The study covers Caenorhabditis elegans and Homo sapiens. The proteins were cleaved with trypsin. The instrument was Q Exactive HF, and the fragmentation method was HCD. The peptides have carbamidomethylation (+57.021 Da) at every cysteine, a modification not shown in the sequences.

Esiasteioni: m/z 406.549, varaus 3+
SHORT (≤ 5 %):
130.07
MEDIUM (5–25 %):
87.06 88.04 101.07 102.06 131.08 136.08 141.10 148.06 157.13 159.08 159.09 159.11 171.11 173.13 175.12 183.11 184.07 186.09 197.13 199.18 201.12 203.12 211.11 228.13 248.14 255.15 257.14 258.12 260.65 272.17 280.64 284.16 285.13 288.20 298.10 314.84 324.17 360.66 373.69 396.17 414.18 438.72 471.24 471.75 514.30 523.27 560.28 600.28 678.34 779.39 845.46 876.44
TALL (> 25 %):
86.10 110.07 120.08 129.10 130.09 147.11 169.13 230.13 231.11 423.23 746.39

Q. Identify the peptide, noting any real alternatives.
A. QFPVSVHFEK (confidence 0.99)

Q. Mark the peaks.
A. 101.07 is a1, 102.06 is immonium E, 110.07 is immonium H, 120.08 is immonium F, 129.10 is y1-H2O, 130.07 is y2-NH3^2+, 130.09 is y1-NH3, 147.11 is y1, 248.14 is a2, 258.12 is b2-H2O, 280.64 is y4^2+, 284.16 is int. PVS, 314.84 is y8^3+, 324.17 is int. SVH, 373.69 is y6^2+, 396.17 is int. HFE-H2O, 414.18 is int. HFE, 423.23 is y3, 471.24 is int. SVHF, 471.75 is y8^2+, 560.28 is y4, 746.39 is y6, 845.46 is y7